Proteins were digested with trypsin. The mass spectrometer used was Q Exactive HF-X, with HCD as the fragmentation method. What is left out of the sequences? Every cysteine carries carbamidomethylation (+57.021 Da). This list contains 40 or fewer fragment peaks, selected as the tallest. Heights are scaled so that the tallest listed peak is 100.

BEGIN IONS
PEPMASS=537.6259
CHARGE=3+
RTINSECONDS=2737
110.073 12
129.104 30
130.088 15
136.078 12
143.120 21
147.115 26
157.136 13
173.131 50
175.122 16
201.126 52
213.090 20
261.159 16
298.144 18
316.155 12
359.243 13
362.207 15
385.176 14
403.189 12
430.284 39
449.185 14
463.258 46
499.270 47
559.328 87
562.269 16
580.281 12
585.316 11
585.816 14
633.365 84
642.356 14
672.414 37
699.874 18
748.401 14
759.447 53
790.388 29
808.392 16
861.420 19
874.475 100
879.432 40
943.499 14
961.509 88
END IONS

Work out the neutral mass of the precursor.
A neutral mass of 1609.856 Da follows from (m/z − 1.00728) × 3.

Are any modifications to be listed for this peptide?
Negative.

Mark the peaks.
y1 +K	147.115
y2 +N	261.159
y3 +T	362.207
y4 +T	463.258
y6 +GI	633.365
b5	580.281
b7 +LD	808.392
b8 +A	879.432
y1-H2O	129.104
y1-NH3	130.088
b4-H2O	449.185
b5-H2O	562.269
b7-H2O	790.388
b8-H2O	861.420
Imm-H	110.073

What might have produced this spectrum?
EAEHILDAVGITTNK - 0.99
Probably mixed in: LSDSLEAALR (2+, m/z 537.80): y1 175.122, b2 201.126, b3 316.155, y3 359.243, b4 403.189, y4 430.284, y5 559.328, y6 672.414, y7 759.447, y8 874.475, y9 961.509